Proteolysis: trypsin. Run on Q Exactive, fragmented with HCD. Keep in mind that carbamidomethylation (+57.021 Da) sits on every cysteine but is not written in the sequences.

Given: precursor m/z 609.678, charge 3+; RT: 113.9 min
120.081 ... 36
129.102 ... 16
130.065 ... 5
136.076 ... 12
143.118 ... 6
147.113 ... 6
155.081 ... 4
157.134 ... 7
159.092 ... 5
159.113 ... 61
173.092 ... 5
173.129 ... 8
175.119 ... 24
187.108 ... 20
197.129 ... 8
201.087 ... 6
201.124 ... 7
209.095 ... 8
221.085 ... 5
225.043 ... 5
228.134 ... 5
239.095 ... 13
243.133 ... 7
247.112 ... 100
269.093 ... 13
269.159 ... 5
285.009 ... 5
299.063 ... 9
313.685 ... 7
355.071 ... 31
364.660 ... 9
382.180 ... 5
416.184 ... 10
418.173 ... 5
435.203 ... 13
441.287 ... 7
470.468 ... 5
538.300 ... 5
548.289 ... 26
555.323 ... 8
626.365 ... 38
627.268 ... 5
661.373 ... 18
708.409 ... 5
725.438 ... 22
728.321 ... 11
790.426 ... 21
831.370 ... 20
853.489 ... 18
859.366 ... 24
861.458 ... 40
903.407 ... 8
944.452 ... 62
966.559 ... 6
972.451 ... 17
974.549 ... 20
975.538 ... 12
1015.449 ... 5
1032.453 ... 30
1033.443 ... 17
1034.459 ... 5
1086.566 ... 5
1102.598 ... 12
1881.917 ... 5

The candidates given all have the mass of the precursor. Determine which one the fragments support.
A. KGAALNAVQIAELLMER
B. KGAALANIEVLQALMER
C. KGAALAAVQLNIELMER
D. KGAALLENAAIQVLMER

A - KGAALNAVQIAELLMER.

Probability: 99%
Fragment ions: 861.46 (y7), 626.37 (b7), 120.08 (b3-18^2), 548.29 (y4), 175.12 (y1), 725.44 (b8), 790.43 (y6), 974.55 (y8), 661.37 (y5), 853.49 (b9), 435.20 (y3), 1102.60 (y9), 555.32 (b6), 313.69 (b7^2), 441.29 (b5), 966.56 (b10), 538.30 (b6-17), 708.41 (b8-17), 418.17 (y3-17), 269.16 (b6-18^2)